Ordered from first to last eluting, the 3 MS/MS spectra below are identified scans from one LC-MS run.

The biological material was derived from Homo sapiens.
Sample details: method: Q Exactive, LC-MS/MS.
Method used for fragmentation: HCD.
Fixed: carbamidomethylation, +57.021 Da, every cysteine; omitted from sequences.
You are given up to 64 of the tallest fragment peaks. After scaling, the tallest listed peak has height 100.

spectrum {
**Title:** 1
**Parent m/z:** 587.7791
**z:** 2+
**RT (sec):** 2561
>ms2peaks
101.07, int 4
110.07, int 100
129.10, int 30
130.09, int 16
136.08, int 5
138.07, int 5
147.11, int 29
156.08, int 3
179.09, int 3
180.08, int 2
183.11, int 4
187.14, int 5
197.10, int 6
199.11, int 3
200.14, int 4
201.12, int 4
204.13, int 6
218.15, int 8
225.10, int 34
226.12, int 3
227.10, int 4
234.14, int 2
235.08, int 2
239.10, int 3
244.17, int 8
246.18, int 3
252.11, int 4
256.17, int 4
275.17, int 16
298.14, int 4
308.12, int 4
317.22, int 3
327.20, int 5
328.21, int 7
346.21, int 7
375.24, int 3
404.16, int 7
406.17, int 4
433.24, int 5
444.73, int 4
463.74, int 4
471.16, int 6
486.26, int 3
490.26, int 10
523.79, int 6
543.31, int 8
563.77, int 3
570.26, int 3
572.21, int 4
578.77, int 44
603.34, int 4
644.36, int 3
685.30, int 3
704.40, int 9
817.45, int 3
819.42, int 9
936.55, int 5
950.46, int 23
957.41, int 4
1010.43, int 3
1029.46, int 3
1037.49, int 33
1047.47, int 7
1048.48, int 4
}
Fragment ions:
| m/z | ion |
|---|---|
| 110.07 | Imm-H |
| 129.10 | y_1-H2O |
| 130.09 | y_1-NH3 |
| 147.11 | y_1 |
| 197.10 | a_2 |
| 200.14 | y_2-H2O |
| 201.12 | y_2-NH3 |
| 218.15 | y_2 |
| 225.10 | b_2 |
| 275.17 | y_3 |
| 346.21 | y_4 |
| 406.17 | b_8-H2O(2+) |
| 433.24 | y_5 |
| 471.16 | b_4 |
| 490.26 | y_6 |
| 572.21 | b_5 |
| 578.77 | p-H2O(2+) |
| 603.34 | y_7 |
| 685.30 | b_6 |
| 704.40 | y_8 |
| 819.42 | y_9 |
| 950.46 | y_10 |
| 957.41 | b_10 |
| 1010.43 | b_11-H2O |
| 1037.49 | y_11 |
Candidate peptides: {"HSMDTLGSAGAK": 0.99}
Elemental formula: C47H79N15O18S
Protein: Acyl-CoA dehydrogenase family member 11 (ACAD11, Q709F0)
Observed mass: 1173.544 Da

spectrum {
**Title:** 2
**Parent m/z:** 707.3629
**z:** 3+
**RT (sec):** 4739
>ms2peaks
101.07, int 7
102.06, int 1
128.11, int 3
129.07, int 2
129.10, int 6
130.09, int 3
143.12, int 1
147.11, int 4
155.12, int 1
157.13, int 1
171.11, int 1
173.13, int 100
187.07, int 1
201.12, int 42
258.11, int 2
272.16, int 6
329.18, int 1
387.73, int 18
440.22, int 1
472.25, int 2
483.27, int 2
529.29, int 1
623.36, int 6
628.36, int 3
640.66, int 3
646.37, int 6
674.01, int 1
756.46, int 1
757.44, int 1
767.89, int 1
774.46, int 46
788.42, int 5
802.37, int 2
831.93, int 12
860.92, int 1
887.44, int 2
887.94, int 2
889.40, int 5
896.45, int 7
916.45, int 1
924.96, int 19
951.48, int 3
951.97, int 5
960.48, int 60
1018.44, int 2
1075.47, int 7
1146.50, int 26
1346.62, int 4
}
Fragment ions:
| m/z | ion |
|---|---|
| 101.07 | internal-AG-CO |
| 102.06 | Imm-E |
| 129.07 | internal-AG |
| 129.10 | y_1-H2O |
| 130.09 | y_1-NH3 |
| 143.12 | internal-VA-CO |
| 147.11 | y_1 |
| 171.11 | internal-VA |
| 173.13 | a_2 |
| 187.07 | internal-GE |
| 201.12 | b_2 |
| 258.11 | internal-AGE |
| 272.16 | b_3 |
| 329.18 | b_4 |
| 387.73 | y_7(2+) |
| 440.22 | b_5-H2O |
| 472.25 | internal-DTVR |
| 623.36 | y_11(2+) |
| 628.36 | internal-PRGFAV |
| 640.66 | y_19(3+) |
| 757.44 | y_7-NH3 |
| 774.46 | y_7 |
| 788.42 | y_15(2+) |
| 831.93 | y_16(2+) |
| 887.94 | y_17-NH3(2+) |
| 896.45 | y_17(2+) |
| 916.45 | y_18-NH3(2+) |
| 924.96 | y_18(2+) |
| 951.48 | y_19-H2O(2+) |
| 951.97 | y_19-NH3(2+) |
| 960.48 | y_19(2+) |
| 1346.62 | b_14 |
Candidate peptides: {"TVAGESGSADTVRDPRGFAVK": 0.90}
Elemental formula: C89H146N28O32
Protein: Catalase (CAT, P04040)
Observed mass: 2119.067 Da

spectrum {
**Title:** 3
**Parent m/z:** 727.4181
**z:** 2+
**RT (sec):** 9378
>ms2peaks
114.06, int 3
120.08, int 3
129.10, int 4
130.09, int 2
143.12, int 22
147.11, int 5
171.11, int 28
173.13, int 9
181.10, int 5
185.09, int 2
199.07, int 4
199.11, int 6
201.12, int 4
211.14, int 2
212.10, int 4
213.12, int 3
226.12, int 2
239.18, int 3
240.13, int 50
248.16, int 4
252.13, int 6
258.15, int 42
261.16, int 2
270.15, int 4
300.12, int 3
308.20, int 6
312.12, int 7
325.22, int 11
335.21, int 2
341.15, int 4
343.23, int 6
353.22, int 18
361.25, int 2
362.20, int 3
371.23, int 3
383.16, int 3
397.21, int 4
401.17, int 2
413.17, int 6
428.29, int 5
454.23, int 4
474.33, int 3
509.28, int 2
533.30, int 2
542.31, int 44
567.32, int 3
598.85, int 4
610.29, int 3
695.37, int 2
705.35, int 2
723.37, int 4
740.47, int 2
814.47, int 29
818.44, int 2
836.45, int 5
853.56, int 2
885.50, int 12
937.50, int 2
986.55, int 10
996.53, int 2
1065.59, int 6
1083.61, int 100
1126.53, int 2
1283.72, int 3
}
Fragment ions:
| m/z | ion |
|---|---|
| 129.10 | y_1-H2O |
| 130.09 | y_1-NH3 |
| 143.12 | a_2 |
| 147.11 | y_1 |
| 171.11 | b_2 |
| 173.13 | internal-IS-CO |
| 181.10 | internal-PT-H2O |
| 199.11 | internal-PT |
| 201.12 | internal-IS |
| 211.14 | internal-LP |
| 212.10 | internal-PN |
| 240.13 | b_3-H2O |
| 248.16 | y_2 |
| 252.13 | internal-PTA-H2O |
| 258.15 | b_3 |
| 270.15 | internal-PTA |
| 341.15 | internal-PNE |
| 343.23 | y_3-H2O |
| 353.22 | b_4-H2O |
| 361.25 | y_3 |
| 371.23 | b_4 |
| 454.23 | internal-PNEL |
| 474.33 | y_4 |
| 533.30 | y_10-H2O(2+) |
| 542.31 | y_10(2+) |
| 567.32 | internal-PNELL |
| 598.85 | y_11(2+) |
| 610.29 | internal-PTAPNE |
| 814.47 | y_7 |
| 885.50 | y_8 |
| 986.55 | y_9 |
| 1065.59 | y_10-H2O |
| 1083.61 | y_10 |
| 1283.72 | y_12 |
Candidate peptides: {"GISLPTAPNELLTK": 0.99}
Elemental formula: C65H112N16O21
Protein: Retinol dehydrogenase 16 (RDH16, O75452)
Observed mass: 1452.822 Da